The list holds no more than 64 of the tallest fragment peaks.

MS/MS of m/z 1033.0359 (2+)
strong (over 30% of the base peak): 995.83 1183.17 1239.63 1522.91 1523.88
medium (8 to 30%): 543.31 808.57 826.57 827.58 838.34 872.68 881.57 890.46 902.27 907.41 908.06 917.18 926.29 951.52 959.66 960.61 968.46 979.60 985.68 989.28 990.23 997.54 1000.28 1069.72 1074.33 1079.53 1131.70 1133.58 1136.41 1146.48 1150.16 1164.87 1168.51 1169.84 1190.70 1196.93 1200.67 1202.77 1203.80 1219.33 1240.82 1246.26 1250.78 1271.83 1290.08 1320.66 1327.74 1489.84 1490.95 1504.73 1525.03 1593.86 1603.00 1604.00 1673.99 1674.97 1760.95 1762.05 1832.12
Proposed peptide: DVAWAPSVGLTKTYLASASQ (confidence 0.99)
Modified residues: none; Formula: C93H145N23O30; Calculated mass: 2064.0528 Da; Bond coverage: 12 of 19; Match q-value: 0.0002; From protein: Protein transport protein sec13 (sec13, O94319); Protein positions: 210-229; Observed mass: 2064.057 Da; Stretches of unproven order: D1-V2, P6-V8, G9-L10, K12-Y14, S19-Q20
Peak identities: [(543.31, "b5"), (808.57, "b8-H2O"), (826.57, "b8"), (890.46, "y17(2+)"), (926.29, "y18(2+)"), (968.46, "y9"), (1069.72, "y10"), (1079.53, "b11-H2O"), (1239.63, "y12"), (1240.82, "y12 iso1"), (1489.84, "b14"), (1490.95, "b14 iso1"), (1522.91, "y15"), (1523.88, "y15 iso1"), (1593.86, "y16"), (1603.00, "b15"), (1604.00, "b15 iso1"), (1673.99, "b16"), (1674.97, "b16 iso1"), (1760.95, "b17"), (1762.05, "b17 iso1"), (1832.12, "b18")]

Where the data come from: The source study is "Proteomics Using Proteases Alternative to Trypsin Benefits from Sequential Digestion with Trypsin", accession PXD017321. The sample was prepared from Schizosaccharomyces pombe OY26. The study compares proteases alternative to trypsin (elastase, AspN, GluC, chymotrypsin, proteinase K), alone or in sequential digestion with trypsin, for protein identification and sequence coverage in fission yeast whole cell lysates. The runs deposited here are replicate digests of one lysate with AspN or GluC. Sample conditions: strain: oy26; material: whole cell lysate; extract: in-gel digest with AspN. Cleavage enzyme: Asp-N. For these measurements the instrument was LTQ Orbitrap Elite and fragmentation was done by CID. Low-resolution MS/MS; allow 0.5 m/z on fragment masses.